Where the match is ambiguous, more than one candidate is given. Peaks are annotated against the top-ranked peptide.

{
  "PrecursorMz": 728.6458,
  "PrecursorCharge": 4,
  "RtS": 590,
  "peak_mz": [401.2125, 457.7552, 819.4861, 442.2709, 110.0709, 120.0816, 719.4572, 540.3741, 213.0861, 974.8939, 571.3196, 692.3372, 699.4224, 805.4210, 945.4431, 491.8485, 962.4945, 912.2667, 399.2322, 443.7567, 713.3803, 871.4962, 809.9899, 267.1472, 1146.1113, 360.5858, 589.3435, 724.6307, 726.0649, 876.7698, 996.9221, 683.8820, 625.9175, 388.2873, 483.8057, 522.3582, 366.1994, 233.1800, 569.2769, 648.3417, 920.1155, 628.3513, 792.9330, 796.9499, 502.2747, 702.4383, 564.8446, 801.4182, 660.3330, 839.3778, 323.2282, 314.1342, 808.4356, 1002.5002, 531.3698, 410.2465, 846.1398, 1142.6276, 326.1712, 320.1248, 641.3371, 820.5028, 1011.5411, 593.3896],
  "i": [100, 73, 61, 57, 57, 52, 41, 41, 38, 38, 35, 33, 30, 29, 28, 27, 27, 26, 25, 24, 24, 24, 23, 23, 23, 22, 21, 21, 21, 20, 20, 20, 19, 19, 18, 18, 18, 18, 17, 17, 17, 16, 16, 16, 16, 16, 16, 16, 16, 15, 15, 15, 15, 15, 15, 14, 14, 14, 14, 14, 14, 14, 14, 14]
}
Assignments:
ion	m/z
y2 +AK[TMTpro]	522.3582
y3 +A	593.3896
y5 +PE	819.4861
y5 2+	410.2465
b1 +[TMTpro]-H	442.2709
b2 +F	589.3435
b4 +PD	801.4182
b4 2+	401.2125
b5 2+ +I	457.7552
b7 2+ +LN	571.3196
int. PSE	314.1342
int. PDI	326.1712
int. PSELQH	692.3372
imm H	110.0709
imm F	120.0816
Call: [TMTpro]-HFPDILNM[Oxidation]PSELQHLPEAAK[TMTpro]
P(correct): 90%
Calculated mass: 2910.5559 Da
Explained intensity: 36%
Backbone bonds with an ion: 8 of 19
Protein: Disheveled-associated activator of morphogenesis 2 (DAAM2, Q86T65)
Location: 852-871
Organism: Homo sapiens
Order not shown by the fragments: P3-D4, L6-N7, M8-L15, P16-E17, A19-K20

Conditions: The sample was prepared from Homo sapiens. Sample conditions: run type: fraction series; material: spinal cord tissue; extract: high-pH reversed-phase peptide fraction; fraction: 05. Protease used: trypsin. Data were collected with HCD fragmentation on Orbitrap Astral.